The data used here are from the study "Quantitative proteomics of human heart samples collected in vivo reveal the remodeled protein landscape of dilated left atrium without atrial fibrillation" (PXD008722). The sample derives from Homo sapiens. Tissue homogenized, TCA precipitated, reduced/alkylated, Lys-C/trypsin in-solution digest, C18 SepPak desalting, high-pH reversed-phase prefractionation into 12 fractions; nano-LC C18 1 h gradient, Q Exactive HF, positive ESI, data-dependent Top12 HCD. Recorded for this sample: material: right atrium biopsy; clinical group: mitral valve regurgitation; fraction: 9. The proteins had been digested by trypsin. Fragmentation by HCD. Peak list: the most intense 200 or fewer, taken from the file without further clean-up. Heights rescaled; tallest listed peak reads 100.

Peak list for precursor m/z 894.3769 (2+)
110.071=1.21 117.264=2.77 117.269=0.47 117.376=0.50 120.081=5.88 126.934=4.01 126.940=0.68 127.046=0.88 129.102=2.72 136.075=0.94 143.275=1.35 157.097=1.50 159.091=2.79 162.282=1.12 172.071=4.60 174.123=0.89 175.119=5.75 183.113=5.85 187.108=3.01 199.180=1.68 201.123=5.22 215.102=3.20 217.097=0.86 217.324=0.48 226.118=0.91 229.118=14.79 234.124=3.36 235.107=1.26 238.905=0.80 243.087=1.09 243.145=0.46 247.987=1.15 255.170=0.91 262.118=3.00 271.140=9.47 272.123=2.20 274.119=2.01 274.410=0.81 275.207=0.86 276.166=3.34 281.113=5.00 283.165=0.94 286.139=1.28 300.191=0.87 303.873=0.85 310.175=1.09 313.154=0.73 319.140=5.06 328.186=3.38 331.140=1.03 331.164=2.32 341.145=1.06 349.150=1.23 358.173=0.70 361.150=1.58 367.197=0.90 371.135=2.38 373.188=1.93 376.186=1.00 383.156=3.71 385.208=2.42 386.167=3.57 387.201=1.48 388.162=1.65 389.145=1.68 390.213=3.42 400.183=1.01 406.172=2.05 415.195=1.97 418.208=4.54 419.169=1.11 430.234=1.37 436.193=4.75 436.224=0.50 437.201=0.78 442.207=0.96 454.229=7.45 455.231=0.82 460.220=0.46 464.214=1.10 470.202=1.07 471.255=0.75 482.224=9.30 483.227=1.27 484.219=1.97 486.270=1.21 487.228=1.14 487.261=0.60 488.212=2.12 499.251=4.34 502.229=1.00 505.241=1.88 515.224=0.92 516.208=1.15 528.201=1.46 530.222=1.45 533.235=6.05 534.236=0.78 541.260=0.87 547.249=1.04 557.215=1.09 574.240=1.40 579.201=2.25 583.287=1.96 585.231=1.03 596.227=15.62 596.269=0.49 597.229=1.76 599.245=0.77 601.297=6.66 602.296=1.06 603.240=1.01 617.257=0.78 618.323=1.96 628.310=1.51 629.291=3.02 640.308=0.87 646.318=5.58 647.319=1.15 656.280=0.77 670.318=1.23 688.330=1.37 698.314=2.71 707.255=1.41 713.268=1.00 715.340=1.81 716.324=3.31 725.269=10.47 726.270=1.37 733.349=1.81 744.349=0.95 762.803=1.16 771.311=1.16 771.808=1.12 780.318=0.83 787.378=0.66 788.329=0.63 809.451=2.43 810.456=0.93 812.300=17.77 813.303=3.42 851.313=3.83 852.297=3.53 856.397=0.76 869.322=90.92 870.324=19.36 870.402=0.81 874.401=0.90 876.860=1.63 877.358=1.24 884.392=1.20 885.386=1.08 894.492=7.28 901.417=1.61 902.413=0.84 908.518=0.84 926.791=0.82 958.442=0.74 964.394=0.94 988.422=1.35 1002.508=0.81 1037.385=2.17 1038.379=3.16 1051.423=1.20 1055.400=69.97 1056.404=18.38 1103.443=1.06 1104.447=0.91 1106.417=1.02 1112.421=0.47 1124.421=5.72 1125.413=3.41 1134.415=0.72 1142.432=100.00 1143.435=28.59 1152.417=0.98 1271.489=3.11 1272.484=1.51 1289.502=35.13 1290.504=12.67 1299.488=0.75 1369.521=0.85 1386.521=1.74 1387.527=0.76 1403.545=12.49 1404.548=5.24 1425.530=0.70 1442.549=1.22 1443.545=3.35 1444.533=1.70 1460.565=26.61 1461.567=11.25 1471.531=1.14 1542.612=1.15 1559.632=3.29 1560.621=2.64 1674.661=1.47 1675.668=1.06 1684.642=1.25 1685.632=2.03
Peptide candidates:
* LDVGNFSWGSEC(cam)C(cam)TR 99%
Modifications: carbamidomethylation on C12 and carbamidomethylation on C13
Precursor mass error: -0.6 ppm
Bond coverage: 14 of 14
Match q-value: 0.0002
Protein: Small ribosomal subunit protein eS8 (RPS8, P62241)
Residues: 60-74
Neutral mass: 1786.739 Da
Residues the ladder does not order: none
Annotated peaks:
y9 1142.43
y7 869.32
y8 1055.40
y10 1289.50
y9+i 1143.44
y12 1460.57
y7+i 870.32
y8+i 1056.40
y6 812.30
y4 596.23
b2 229.12
y10+i 1290.50
y11 1403.55
y12+i 1461.57
y5 725.27
internal VGN 271.14
b5-NH3 482.22
immonium F 120.08
y1 175.12
y9-H2O 1124.42
b6 646.32
y11+i 1404.55
a2 201.12
internal GNF 319.14
y3 436.19
internal GN 172.07
internal VGNF 418.21
b5 499.25
y7-H2O 851.31
internal DVGN 386.17
y7-NH3 852.30
y6+i 813.30
b3 328.19
internal NF-CO 234.12
y12-NH3 1443.55
y2 276.17
b7-NH3 716.32
y13 1559.63
internal DV 215.10
y8-NH3 1038.38
y10-H2O 1271.49
b6-NH3 629.29
internal DV-CO 187.11
internal NF 262.12
immonium W 159.09
internal VG-CO 129.10
b4 385.21
y4-NH3 579.20
internal DVG 272.12
y8-H2O 1037.39
internal GNFS 406.17
internal SW 274.12
a6 618.32
b7-H2O 715.34
b7 733.35
y4+i 597.23
y11-NH3 1386.52
b8-H2O 901.42
y10-H2O+i 1272.48
b6-H2O 628.31
internal VG 157.10
y14 1674.66
y8^2 528.20
y5-H2O 707.26
y5+i 726.27
b5-NH3+i 483.23
internal FS 235.11
internal NFS 349.15
y12-H2O 1442.55
y13-H2O^2 771.31
b6+i 647.32
y13-NH3 1542.61
y13-H2O^2+i 771.81
y3-NH3 419.17
b3-H2O 310.18
y14+i 1675.67
internal SWG 331.14
b4-H2O 367.20
a3 300.19
internal FS-H2O 217.10
b8-H2O+i 902.41
y13^2 780.32
y11-NH3+i 1387.53
a5 471.26
b9-H2O 958.44